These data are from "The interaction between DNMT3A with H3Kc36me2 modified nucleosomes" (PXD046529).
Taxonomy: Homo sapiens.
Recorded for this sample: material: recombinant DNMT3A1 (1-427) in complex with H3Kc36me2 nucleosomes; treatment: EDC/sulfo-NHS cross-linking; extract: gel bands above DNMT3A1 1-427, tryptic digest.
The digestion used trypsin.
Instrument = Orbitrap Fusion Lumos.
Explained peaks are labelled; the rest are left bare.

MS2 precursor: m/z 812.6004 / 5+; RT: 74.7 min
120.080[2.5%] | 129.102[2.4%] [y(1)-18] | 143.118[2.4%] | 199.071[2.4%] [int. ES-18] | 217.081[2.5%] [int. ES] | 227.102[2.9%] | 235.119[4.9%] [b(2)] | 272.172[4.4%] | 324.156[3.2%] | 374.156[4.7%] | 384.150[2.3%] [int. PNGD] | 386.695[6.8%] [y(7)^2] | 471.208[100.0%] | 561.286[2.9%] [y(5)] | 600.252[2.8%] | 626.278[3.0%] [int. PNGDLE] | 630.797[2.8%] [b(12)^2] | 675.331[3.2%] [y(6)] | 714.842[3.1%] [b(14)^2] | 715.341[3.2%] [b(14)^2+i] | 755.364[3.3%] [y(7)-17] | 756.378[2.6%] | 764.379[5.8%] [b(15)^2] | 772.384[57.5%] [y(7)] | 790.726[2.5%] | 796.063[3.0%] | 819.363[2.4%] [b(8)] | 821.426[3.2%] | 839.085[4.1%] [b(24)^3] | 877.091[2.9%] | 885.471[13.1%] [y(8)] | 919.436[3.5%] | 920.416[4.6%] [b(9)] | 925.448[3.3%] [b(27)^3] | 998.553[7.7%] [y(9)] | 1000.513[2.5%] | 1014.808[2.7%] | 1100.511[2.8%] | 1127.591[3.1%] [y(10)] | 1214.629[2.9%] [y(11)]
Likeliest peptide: HPPVESGDTPKDPAVISK[Trimethyl]SPSM[Oxidation]AQDSGASELLPNGDLEK
P(correct): 0.30